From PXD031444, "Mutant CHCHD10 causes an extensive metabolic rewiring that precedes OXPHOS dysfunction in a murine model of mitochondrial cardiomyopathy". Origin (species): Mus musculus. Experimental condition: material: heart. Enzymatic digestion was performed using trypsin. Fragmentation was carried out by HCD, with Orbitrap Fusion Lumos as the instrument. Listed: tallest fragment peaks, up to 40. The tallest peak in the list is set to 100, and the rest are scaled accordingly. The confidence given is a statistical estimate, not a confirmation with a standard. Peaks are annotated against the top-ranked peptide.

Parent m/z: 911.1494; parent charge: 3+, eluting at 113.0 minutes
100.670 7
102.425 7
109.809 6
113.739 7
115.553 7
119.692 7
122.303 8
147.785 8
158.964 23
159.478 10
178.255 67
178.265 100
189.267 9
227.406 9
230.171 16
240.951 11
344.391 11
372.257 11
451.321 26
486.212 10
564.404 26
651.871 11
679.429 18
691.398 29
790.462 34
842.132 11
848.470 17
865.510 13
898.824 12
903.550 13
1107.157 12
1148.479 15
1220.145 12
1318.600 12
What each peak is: 790.462: b5 | 691.398: b4 | 564.404: y2 | 451.321: y1 | 679.429: y3 | 903.550: b6 | 865.510: y4
Peptide call: (tmtpro)-GDTLVLGDMDGNLNFWDLK(tmtpro)
Match confidence: 0.90
Not ruled out: none
Modified residues: a TMTpro tag on the N-terminus and a TMTpro tag on K19
Chemical formula: C110[13C]14H193N25[15N]4O37S
Theoretical neutral mass: 2730.4184 Da
Share of listed intensity explained: 27%
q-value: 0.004
Species: Mus musculus
Observed mass: 2730.426 Da
Order not fixed by the main ion series: G1-L4, G7-F15